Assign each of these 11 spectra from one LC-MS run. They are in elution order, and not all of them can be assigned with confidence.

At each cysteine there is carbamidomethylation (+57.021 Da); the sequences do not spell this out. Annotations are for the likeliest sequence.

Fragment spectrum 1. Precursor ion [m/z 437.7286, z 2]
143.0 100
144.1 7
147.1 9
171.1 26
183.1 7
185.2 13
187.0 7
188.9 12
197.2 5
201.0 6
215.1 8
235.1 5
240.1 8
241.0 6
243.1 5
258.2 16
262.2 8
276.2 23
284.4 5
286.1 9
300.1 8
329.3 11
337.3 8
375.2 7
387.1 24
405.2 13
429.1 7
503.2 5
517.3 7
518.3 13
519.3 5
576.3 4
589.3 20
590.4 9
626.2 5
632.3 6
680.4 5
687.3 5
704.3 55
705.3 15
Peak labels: 147.1 -> y1 +K; 276.2 -> y2 +E; 405.2 -> y3 +E; 518.3 -> y4 +I; 589.3 -> y5 +A; 704.3 -> y6 +D; 171.1 -> b2 +GL; 286.1 -> b3 +D; 387.1 -> y3-18; 687.3 -> y6-17; 143.0 -> a2; 258.2 -> a3 or y2-18; 519.3 -> y4 isotope; 590.4 -> y5 isotope; 705.3 -> y6 isotope
ID: GLDAIEEK
Probability: 95%
Chemical formula: C37H63N9O15 | Backbone bonds with an ion: 6 of 7 | Source protein: Protein GrpE (grpE, D6GR86) | Taxon: Filifactor alocis | Order not fixed by the main ion series: G1-L2

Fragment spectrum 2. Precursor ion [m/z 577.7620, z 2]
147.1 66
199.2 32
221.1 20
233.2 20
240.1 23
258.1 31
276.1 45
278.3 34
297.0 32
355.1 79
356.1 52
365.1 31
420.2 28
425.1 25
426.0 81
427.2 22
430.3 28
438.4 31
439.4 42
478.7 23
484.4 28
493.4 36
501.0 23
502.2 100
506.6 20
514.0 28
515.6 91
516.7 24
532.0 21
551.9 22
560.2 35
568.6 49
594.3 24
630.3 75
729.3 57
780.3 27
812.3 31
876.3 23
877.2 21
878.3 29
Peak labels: no ion series assigned
ID: unknown

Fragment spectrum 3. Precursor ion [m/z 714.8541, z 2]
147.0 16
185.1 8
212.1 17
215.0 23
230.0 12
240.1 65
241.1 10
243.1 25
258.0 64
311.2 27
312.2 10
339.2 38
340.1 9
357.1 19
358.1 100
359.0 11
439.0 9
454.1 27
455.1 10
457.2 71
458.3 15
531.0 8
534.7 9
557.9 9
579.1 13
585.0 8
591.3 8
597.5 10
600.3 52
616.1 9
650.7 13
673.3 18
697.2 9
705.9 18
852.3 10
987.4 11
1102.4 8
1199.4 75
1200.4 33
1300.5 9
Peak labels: 147.0 -> y1 +K; 673.3 -> y5; 987.4 -> y8 +SNI; 1102.4 -> y9 +D; 1199.4 -> y10 +P; 600.3 -> y10^2; 1300.5 -> y11 +T; 650.7 -> y11^2; 230.0 -> b2 +KT; 258.0 -> y2-18; 591.3 -> y10-18^2; 212.1 -> b2-18; 705.9 -> p-18^2; 1200.4 -> y10 isotope
ID: KTPDSNISFYEK
Probability: 99%
Chemical formula: C64H97N15O22 | Backbone bonds with an ion: 6 of 11 | Source protein: ATP-dependent Clp protease ATP-binding subunit ClpX (clpX, D6GU58) | Taxon: Filifactor alocis | Order not fixed by the main ion series: S5-I7, S8-E11

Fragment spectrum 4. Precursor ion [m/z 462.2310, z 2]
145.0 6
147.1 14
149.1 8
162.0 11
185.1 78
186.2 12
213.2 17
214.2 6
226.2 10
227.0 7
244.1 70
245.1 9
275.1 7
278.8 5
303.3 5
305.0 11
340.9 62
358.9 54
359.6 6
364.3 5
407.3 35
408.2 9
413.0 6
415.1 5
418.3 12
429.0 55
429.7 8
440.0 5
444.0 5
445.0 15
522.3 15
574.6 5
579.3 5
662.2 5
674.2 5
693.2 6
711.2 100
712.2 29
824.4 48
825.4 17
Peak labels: no ion series assigned
ID: unidentified

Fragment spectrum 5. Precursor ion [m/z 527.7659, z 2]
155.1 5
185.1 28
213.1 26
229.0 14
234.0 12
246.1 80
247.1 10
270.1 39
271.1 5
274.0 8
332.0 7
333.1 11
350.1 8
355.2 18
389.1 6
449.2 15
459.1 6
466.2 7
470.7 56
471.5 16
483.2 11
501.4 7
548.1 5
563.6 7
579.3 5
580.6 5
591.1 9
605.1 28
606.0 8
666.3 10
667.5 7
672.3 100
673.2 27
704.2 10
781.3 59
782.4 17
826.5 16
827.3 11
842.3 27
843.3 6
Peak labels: 234.0 -> y2 +SK; 333.1 -> y3 +V; 579.3 -> y5 +FV; 666.3 -> y6 +S; 781.3 -> y7 +D; 274.0 -> b2 +CI; 389.1 -> b3 +D; 459.1 -> b4-17; 605.1 -> b5-18; 704.2 -> b6-18; 246.1 -> a2; 606.0 -> b5-18 isotope; 782.4 -> y7 isotope
ID: CIDSFVVSK
Probability: 85%
Chemical formula: C46H75N11O15S | Backbone bonds with an ion: 5 of 8 | Source protein: PRC-barrel domain-containing protein (HMPREF0389_00412, D6GS56) | Taxon: Filifactor alocis | Order not fixed by the main ion series: C1-I2, F5-V6, S8-K9

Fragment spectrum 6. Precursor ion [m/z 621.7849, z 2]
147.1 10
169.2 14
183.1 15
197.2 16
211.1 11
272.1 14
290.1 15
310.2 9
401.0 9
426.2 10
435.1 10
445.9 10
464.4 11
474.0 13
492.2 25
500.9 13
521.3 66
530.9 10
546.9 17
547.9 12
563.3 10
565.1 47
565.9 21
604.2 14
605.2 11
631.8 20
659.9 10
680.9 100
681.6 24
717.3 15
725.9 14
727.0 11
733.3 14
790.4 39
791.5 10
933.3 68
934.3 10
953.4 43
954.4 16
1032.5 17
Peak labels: 464.4 -> y4; 521.3 -> y5 +G; 733.3 -> y7 +LV; 790.4 -> y8 +G; 953.4 -> y9 +Y; 290.1 -> b2 +EC; 272.1 -> b2-18; 435.1 -> b3-18; 492.2 -> b4-18; 791.5 -> y8 isotope; 954.4 -> y9 isotope
ID: ECYGLVGMASR
Probability: 99%
Chemical formula: C51H83N15O17S2 | Backbone bonds with an ion: 5 of 10 | Source protein: Asp23/Gls24 family envelope stress response protein (HMPREF0389_00869, D6GQ94) | Taxon: Filifactor alocis | Order not fixed by the main ion series: E1-C2, L5-V6, M8-R11

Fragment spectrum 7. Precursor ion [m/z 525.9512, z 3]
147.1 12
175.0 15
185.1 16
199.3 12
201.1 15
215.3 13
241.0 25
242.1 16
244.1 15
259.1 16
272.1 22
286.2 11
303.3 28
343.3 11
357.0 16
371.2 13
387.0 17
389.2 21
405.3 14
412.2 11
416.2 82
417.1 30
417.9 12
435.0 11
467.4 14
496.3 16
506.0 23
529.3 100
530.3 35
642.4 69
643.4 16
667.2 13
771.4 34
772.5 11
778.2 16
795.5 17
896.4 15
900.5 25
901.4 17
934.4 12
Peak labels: 175.0 -> y1 +R; 303.3 -> y2 +Q; 416.2 -> y3 +L; 529.3 -> y4 +L; 642.4 -> y5 +I; 771.4 -> y6 +E; 900.5 -> y7 +E; 201.1 -> b2 +EA; 272.1 -> b3 +A; 435.0 -> b4 +Y; 934.4 -> b8; 244.1 -> a3; 417.1 -> y3 isotope; 530.3 -> y4 isotope; 643.4 -> y5 isotope; 772.5 -> y6 isotope; 901.4 -> y7 isotope
ID: EAAYIQEEILLQR
Probability: 99%
Chemical formula: C70H114N18O23 | Backbone bonds with an ion: 10 of 12 | Source protein: Anaerobic ribonucleoside-triphosphate reductase (nrdD, D6GQE0) | Taxon: Filifactor alocis | Order not fixed by the main ion series: E1-A2, I5-Q6

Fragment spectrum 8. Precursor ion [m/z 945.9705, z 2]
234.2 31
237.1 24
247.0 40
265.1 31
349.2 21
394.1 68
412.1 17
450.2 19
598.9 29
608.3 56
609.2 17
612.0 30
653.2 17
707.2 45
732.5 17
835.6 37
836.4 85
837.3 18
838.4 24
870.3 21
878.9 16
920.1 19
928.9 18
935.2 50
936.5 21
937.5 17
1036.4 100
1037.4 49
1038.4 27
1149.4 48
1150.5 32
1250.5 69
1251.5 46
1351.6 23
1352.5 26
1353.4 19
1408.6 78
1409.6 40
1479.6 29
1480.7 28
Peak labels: no ion series assigned
ID: unknown

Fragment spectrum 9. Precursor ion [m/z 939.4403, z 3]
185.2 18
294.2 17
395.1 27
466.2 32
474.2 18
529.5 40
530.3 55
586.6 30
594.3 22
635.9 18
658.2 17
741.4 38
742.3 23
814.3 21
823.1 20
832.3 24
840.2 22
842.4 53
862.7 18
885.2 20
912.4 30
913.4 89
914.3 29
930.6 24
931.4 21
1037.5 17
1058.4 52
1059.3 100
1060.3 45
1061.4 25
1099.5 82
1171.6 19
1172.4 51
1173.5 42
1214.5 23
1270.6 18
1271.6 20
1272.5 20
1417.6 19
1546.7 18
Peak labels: no ion series assigned
ID: unknown

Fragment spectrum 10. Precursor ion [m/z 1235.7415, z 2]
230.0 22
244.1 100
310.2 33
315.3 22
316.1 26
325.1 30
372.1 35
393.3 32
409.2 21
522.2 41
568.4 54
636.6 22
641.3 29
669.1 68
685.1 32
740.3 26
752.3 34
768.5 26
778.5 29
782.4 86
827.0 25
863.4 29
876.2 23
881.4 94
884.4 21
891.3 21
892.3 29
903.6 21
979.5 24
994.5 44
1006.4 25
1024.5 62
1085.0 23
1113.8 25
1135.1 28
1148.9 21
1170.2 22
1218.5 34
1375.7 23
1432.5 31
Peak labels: no ion series assigned
ID: no reliable match

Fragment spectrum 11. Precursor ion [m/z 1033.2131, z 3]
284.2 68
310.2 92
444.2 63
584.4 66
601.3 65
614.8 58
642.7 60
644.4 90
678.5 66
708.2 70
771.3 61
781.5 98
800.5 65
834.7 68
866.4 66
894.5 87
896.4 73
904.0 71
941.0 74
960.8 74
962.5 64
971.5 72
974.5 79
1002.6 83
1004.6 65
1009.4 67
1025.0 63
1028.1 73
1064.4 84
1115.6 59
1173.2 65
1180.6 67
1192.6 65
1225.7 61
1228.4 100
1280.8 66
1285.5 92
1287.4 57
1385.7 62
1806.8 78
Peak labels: 781.5 -> y7; 894.5 -> y8 +I; 1285.5 -> y11 +DYI; 310.2 -> b3 +IVP; 896.4 -> b9
ID: IVPVITEGSSVTTSINDVDYIITEYGIAK
Probability: 30%
Close rivals: EGNNNALVVGFIANVSLDPAMVMVGIIPSR [15%]
More than one peptide fits the precursor and some of the fragments.

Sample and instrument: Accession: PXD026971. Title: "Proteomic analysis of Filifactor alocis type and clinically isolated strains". The material is from Filifactor alocis. The study compares the whole proteomes of a Filifactor alocis reference strain and nine clinical oral isolates by label-free quantification, in triplicate cultures per strain. Strains carrying the RTX toxin gene ftxA are compared with strains lacking it. The sample: material: cells; medium: fastidious anaerobe agar; time: 3 days; extract: tryptic digest (PreOmics iST). For digestion, trypsin was used. Fragmentation was carried out by HCD, with Orbitrap Fusion as the instrument. Fragments were measured at unit resolution, so match them within 0.5 m/z.